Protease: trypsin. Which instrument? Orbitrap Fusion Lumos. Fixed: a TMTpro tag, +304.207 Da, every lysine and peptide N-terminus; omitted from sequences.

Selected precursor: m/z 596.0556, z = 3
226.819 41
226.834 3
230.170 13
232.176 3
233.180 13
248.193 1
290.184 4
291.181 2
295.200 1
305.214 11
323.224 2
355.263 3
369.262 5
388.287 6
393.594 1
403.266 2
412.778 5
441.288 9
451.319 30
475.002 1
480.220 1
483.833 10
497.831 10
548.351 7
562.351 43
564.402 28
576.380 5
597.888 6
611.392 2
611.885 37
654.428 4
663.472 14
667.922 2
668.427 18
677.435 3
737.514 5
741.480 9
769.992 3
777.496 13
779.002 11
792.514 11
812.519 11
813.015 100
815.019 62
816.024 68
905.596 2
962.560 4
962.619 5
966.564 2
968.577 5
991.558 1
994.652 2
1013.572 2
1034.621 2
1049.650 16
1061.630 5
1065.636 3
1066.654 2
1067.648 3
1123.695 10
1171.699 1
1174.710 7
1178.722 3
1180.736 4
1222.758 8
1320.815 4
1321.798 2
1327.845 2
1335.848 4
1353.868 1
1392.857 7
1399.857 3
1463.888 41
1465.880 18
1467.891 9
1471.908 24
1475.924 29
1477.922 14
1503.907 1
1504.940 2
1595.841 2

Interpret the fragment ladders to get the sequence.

Precursor record: m/z 596.0556 | charge 3+ | neutral mass 1785.145 Da.

y ions, from the C-terminus, starting at water plus a proton (19.018):
y1 451.319: +432.301 = K(+304.21)
y2 564.402: +113.083 = L/I
y3 663.472: +99.070 = V
y4 792.514: +129.042 = E
y5 905.596: +113.082 = L/I
y6 962.619: +57.023 = G
y7 1049.650: +87.031 = S
Intact peptide (MH+) less the final y ion: 736.50 = K(+304.21) with the terminal +304.21

b ions: N-terminus first, starting mass one proton (1.007):
b1 737.514: +736.507 = K(+304.21) with the terminal +304.21
b(n) 994.652: +257.138 = possibly R + T (order not shown)
b(n) 1123.695: +129.043 = E
b(n) 1222.758: +99.063 = V
b(n) 1335.848: +113.090 = L/I
From the last b ion to the whole peptide (MH+ - H2O): 432.29 = K(+304.21)

So the match is KSGLEVLK, and its mass works out to 1785.155 Da. These steps cannot tell L from I.

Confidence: very high, 99%
Interpreted peaks:
whole tag	305.21
b1^2+	369.26
b2^2+	412.78
b3^2+	441.29
y1	451.32
b4^2+	497.83
b5^2+	562.35
y2	564.40
b6^2+	611.89
y3	663.47
b7^2+	668.43
b1	737.51
y4	792.51
y5	905.60
y6	962.62
b4	994.65
y7	1049.65
b5	1123.70
b6	1222.76
b7	1335.85